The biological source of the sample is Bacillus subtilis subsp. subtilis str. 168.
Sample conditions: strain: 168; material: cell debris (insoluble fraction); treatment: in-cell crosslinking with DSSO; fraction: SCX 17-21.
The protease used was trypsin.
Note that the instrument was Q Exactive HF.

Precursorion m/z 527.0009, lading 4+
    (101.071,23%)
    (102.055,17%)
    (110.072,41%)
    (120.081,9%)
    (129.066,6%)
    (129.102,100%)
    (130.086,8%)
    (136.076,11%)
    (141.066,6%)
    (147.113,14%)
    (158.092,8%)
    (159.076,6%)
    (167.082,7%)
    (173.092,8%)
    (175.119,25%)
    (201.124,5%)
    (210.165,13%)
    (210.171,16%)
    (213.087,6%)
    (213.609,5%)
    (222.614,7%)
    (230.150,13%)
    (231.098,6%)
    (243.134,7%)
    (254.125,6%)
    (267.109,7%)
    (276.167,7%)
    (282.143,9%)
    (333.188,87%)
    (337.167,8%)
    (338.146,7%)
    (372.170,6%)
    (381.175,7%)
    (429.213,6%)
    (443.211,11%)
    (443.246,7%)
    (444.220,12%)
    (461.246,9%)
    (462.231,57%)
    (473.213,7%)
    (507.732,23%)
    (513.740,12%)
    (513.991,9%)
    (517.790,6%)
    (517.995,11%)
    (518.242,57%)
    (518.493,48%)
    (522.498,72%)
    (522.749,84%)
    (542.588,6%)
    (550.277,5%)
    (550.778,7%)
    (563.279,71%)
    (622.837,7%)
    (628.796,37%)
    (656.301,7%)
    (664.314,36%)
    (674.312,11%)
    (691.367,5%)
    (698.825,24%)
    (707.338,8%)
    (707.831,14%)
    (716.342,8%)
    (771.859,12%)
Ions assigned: 333.188 y3 | 522.749 parent-17^4 | 522.498 parent-18^4 | 563.279 y5 | 462.231 y4 | 110.072 H immonium | 628.796 b10^2 | 664.314 b11^2 | 175.119 y1 | 698.825 b12-18^2 | 101.071 Q immonium | 507.732 b8^2 | 102.055 E immonium | 707.831 b12^2 | 230.150 b2 | 771.859 b13^2 | 444.220 y4-18 | 443.211 b7^2 | 674.312 y6-17 | 282.143 y5^2 | 158.092 y1-17 | 337.167 y6-18^2 | 222.614 y4-18^2 | 381.175 y7-17^2 | 243.134 int LE | 276.167 y2 | 267.109 int EH | 213.087 int TE-18 | 231.098 int TE | 141.066 int AS-18 | 159.076 int AS
Best candidate: TKEM[+15.9949]LEHELEASQTEGTR (almost certain)
PTMs: oxidation on M4; Formula: C85H141N25O35S; Calculated monoisotopic mass: 2103.9743 Da; Precursor mass error: +0.1 ppm; Matched intensity: 63%; Backbone bonds with an ion: 11 of 17; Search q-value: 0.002; From protein: Probable 6-phospho-beta-glucosidase (licH, P46320); Location: 263-280; Species: Bacillus subtilis; Precursor neutral mass: 2103.974 Da